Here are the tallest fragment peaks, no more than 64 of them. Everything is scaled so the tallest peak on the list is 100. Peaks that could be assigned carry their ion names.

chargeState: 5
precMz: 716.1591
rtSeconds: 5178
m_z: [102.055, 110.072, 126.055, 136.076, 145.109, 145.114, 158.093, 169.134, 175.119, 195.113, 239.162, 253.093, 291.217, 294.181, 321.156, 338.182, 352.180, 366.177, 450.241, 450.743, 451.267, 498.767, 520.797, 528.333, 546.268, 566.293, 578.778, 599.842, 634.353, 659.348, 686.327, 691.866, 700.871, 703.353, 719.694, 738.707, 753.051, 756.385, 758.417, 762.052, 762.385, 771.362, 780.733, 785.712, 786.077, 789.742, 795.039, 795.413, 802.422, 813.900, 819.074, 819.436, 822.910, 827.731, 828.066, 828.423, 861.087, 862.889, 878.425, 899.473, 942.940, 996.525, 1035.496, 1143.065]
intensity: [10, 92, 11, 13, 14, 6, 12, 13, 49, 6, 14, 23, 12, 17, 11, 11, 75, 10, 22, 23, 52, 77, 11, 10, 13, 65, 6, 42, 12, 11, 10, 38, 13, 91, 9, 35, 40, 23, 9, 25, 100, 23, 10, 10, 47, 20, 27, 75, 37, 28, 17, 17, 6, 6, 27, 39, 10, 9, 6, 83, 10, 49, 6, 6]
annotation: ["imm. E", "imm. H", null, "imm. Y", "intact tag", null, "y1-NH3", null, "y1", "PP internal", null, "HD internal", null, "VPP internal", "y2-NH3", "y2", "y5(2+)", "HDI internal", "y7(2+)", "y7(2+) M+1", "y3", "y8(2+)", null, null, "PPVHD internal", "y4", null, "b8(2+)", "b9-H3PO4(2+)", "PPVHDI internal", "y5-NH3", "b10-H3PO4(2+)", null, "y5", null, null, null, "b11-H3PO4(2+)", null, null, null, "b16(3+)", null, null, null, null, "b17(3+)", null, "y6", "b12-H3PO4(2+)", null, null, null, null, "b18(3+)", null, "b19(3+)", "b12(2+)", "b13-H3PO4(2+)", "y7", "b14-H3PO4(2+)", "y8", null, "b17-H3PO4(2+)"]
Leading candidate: [iTRAQ4plex]-AVK[iTRAQ4plex]RPNEDS[Phospho]DEDEEK[iTRAQ4plex]GAVVPPVHDIYR
Match confidence: 99%
PTMs: an iTRAQ 4-plex tag on the N-terminus, an iTRAQ 4-plex tag on K3, phosphorylation on S9 and an iTRAQ 4-plex tag on K15; Calculated monoisotopic mass: 3575.7623 Da; Precursor mass error: -0.9 ppm; Intensity explained: 67%; Bond coverage: 13 of 26; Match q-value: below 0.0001

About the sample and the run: The specimen is from Mus musculus. Conditions of this sample: material: primary astrocytes; extract: singly phosphorylated peptides; fraction: 2. Digestion enzyme: trypsin. Which instrument? Q Exactive.